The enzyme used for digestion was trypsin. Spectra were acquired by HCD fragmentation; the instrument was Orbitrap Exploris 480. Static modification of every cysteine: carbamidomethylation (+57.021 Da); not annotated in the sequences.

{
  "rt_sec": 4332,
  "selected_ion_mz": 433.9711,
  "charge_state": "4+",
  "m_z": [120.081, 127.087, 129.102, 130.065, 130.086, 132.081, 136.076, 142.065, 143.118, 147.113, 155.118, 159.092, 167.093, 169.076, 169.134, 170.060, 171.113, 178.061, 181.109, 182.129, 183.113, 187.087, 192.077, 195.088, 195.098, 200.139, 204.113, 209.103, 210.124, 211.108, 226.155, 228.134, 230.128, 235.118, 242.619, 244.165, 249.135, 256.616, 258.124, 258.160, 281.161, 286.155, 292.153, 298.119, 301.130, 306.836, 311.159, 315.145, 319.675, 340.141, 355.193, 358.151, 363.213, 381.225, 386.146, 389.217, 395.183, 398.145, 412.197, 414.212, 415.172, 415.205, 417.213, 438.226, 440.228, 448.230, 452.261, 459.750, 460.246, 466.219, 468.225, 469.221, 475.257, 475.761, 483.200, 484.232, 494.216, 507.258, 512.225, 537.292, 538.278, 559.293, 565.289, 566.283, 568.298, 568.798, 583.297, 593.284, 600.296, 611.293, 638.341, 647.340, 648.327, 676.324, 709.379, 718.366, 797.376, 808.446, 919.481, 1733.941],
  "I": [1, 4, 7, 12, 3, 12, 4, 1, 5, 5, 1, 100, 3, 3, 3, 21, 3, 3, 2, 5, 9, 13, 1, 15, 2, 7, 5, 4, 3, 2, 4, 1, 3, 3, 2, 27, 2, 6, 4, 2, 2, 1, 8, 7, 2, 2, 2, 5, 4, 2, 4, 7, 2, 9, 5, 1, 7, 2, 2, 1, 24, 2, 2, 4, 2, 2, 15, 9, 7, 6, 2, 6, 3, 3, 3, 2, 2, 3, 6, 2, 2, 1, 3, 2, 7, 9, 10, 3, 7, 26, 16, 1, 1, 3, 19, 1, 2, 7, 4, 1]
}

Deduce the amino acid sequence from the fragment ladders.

Given a precursor m/z of 433.9711 and a charge of 4+, the neutral mass equals 1731.855 Da.

Series: y; read from: C-terminus; start: water plus a proton (19.018):
y1 147.113: +128.095 = K
y2 244.165: +97.052 = P
y3 381.225: +137.060 = H
y4 452.261: +71.036 = A
y5 638.341: +186.080 = W
y6 709.379: +71.038 = A
y7 808.446: +99.067 = V
From the last y ion to the intact peptide (MH+): 924.42 = an unread stretch

b ions, from the N-terminus, starting at a proton (1.007):
b2 195.088: +194.081 = a gap, perhaps G + H
b3 358.151: +163.063 = Y
b4 415.172: +57.021 = G
b5 512.225: +97.053 = P
b6 611.293: +99.068 = V
b7 797.376: +186.083 = W

From b 797.376, y 808.446 and the neutral mass: 128.05 = Q

Partial sequence: [gap 194.081]YGPVWQVAWAHPK.

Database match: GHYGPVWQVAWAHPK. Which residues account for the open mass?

GH accounts for the 194.081 gap (calc. 194.080).
Total: 1731.863 Da calculated, 1731.855 Da from the precursor.

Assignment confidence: almost certain
Assigned peaks:
129.102	y1-H2O
130.086	y1-NH3
136.076	imm. Y
143.118	VA-CO internal
147.113	y1
159.092	imm. W
167.093	a2
171.113	VA internal
181.109	AH-CO internal
195.088	b2
200.139	QV-CO internal
209.103	AH internal
226.155	y2-H2O
228.134	QV internal
230.128	AW-CO internal
235.118	HP internal
244.165	y2
256.616	b5 2+
258.124	AW internal
258.160	VW-CO internal
286.155	VW internal
301.130	HY internal
311.159	y5-NH3 2+
315.145	WQ internal
319.675	y5 2+
340.141	b3-H2O
355.193	y6 2+
358.151	b3
363.213	y3-H2O
381.225	y3
395.183	WAH internal
414.212	VWQ internal
415.172	b4
417.213	YGPV internal
440.228	GPVW internal
452.261	y4
460.246	y8-NH3 2+
466.219	AWAH internal
484.232	a5
494.216	b5-H2O
512.225	b5
559.293	y14 3+
583.297	a6
593.284	b6-H2O
611.293	b6
638.341	y5
709.379	y6
797.376	b7
808.446	y7
919.481	y8-NH3